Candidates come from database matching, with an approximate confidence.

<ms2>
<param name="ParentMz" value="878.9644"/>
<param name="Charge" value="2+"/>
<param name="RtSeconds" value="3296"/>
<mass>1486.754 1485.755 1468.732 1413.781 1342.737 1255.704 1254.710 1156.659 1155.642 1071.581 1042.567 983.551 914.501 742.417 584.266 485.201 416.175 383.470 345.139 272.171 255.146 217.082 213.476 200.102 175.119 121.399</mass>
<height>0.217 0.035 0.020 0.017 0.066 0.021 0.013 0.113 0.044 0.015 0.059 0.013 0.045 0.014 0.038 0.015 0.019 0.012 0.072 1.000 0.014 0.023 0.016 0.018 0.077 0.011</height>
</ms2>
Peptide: SEQASVLQTALNKDPR
Certainty: very strong
Mods: none | Mass error: +1.5 ppm | Bonds covered: 10 of 15
Fragment ions: 175.119 y1, 200.102 internal QA, 217.082 b2, 255.146 y2-NH3, 272.171 y2, 345.139 b3, 416.175 b4, 485.201 b5-H2O, 584.266 b6-H2O, 742.417 y6, 914.501 y8, 1042.567 y9, 1155.642 y10, 1254.710 y11, 1468.732 b14-NH3, 1485.755 b14

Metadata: In terms of species, the sample is from Microbacterium sp. Proteins separated briefly by SDS-PAGE, excised as polyacrylamide bands, trypsin-digested; peptides analysed by nanoLC-MS/MS on a Q Exactive HF with a 180-min gradient. The protease used was trypsin. Instrument | Q Exactive HF.